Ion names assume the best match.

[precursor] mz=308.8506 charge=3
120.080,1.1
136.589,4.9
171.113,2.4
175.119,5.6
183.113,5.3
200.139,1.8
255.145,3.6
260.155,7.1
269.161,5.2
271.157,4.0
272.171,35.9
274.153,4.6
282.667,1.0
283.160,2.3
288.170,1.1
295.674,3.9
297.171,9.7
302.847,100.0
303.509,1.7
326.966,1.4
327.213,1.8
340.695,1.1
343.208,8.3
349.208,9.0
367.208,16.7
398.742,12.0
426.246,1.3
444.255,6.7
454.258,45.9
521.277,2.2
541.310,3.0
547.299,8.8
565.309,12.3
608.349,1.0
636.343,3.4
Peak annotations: 175.119 -> y1 +R; 272.171 -> y2 +P; 136.589 -> y2^2; 343.208 -> y3 +A; 444.255 -> y4 +T; 541.310 -> y5 +P; 271.157 -> y5^2; 349.208 -> y6^2 +R; 398.742 -> y7^2 +V; 255.145 -> y2-NH3; 426.246 -> y4-H2O; 340.695 -> y6-NH3^2; 367.208 -> b3-NH3; 565.309 -> b5-NH3; 282.667 -> b5-H2O^2; 283.160 -> b5-NH3^2; 636.343 -> b6-NH3; 200.139 -> a2; 302.847 -> p-H2O^3
ID: QVRPTAPR [99%]
Mods: none
Taxon: Schizosaccharomyces pombe
Observed mass: 923.530 Da

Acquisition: The origin of the sample is Schizosaccharomyces pombe. Recorded for this sample: strain: h- cwf28-TAP::KanMX4; genotype: Cwf28 C-terminally TAP-tagged; material: tandem affinity purification eluate from cells; treatment: bait: Cwf28-TAP; medium: YE + 5S, 32 °C; extract: tandem affinity purification, tryptic digest. The sample was digested using trypsin. Fragmentation was carried out by HCD, with LTQ Orbitrap Elite as the instrument.